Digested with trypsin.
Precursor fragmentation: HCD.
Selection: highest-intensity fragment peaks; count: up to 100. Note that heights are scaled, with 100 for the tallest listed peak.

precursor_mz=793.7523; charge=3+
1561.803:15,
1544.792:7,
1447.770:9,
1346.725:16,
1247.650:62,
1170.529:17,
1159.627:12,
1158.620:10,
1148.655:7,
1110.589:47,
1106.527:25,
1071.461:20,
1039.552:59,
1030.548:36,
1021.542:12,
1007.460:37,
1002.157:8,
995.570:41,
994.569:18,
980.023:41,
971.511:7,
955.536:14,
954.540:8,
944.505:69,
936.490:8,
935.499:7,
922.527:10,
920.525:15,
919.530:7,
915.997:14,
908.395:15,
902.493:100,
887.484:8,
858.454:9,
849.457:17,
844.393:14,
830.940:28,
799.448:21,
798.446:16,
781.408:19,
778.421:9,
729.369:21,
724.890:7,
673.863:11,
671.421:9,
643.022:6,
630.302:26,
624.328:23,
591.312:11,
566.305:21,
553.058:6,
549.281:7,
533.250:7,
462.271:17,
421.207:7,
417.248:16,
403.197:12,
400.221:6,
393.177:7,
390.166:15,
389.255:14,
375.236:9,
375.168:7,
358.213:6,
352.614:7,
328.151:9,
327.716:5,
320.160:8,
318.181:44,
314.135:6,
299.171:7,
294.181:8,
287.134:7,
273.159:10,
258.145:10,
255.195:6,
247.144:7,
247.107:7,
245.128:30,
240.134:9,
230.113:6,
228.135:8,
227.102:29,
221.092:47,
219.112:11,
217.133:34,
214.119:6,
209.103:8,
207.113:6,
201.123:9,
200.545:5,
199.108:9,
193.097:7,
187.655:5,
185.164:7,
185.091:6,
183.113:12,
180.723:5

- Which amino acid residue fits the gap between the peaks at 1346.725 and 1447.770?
  The distance between the peaks is 101.045, which fits the residue mass of threonine (T), 101.048.

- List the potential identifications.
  {"YGVTAGGLVNTVHAHPTLSETVR": "99%"}

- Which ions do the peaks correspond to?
  375.236 y3; 591.312 y5; 902.493 y8; 1039.552 y9; 1110.589 y10; 1247.650 y11; 624.328 y11 2+; 1346.725 y12; 673.863 y12 2+; 1447.770 y13; 1561.803 y14; 781.408 y14 2+; 830.940 y15 2+; 887.484 y16 2+; 915.997 y17 2+; 944.505 y18 2+; 980.023 y19 2+; 1030.548 y20 2+; 221.092 b2; 320.160 b3; 421.207 b4; 358.213 y3-NH3; 1021.542 y9-H2O; 1544.792 y14-NH3; 935.499 y18-H2O 2+; 971.511 y19-NH3 2+; 403.197 b4-H2O; 193.097 a2; 183.113 int VT-H2O; 199.108 int PT; 201.123 int VT; 209.103 int HA; 214.119 int VN; 228.135 int GGL; 230.113 int TAG; 240.134 int GVT-H2O; 258.145 int GVT; 287.134 int TAGG; 299.171 int AGGL